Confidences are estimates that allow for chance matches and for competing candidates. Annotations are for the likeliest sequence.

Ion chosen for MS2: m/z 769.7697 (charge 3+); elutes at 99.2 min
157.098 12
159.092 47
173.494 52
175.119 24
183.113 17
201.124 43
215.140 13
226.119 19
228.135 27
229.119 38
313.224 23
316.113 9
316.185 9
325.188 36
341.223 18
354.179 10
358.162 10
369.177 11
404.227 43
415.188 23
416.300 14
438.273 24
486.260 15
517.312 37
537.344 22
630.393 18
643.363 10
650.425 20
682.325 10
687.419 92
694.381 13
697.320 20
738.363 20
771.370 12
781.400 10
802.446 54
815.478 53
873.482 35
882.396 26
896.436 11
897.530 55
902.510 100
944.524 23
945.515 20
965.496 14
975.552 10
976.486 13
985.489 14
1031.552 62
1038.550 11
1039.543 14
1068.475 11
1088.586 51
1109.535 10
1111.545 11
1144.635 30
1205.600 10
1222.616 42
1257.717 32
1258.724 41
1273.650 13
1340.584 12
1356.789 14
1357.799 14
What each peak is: {"175.119": "y1 +R", "416.300": "y3 +KI", "802.446": "y7", "873.482": "y8 +A", "944.524": "y9 +A", "1031.552": "y10 +S", "1144.635": "y11 +I", "1257.717": "y12 +L", "1356.789": "y13 +V", "897.530": "y17(2+)", "229.119": "b2 +VE", "358.162": "b3 +E", "415.188": "b4 +G", "201.124": "a2", "316.113": "EEG internal", "325.188": "VPQ internal", "438.273": "PQVL internal", "537.344": "PQVLV internal", "650.425": "PQVLVL internal", "1258.724": "y12 iso1", "1357.799": "y13 iso1"}
Best match: VEEGVPQVLVLISAAPSSDKIR
Assignment confidence: 99%
Modifications: none; Elemental formula: C102H175N27O33; Calculated mass: 2306.2846 Da; Share of listed intensity explained: 38%; Bond coverage: 13 of 21; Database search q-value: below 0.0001; Residues whose order the peaks leave open: V1-E2, P6-L9, P16-D19, K20-I21

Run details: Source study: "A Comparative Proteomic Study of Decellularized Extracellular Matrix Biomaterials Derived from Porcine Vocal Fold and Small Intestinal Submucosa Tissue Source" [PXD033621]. This one is from Sus scrofa. The sample: material: vocal fold; treatment: decellularized. Digestion of the proteins employed trypsin. Acquisition instrument: Orbitrap Fusion.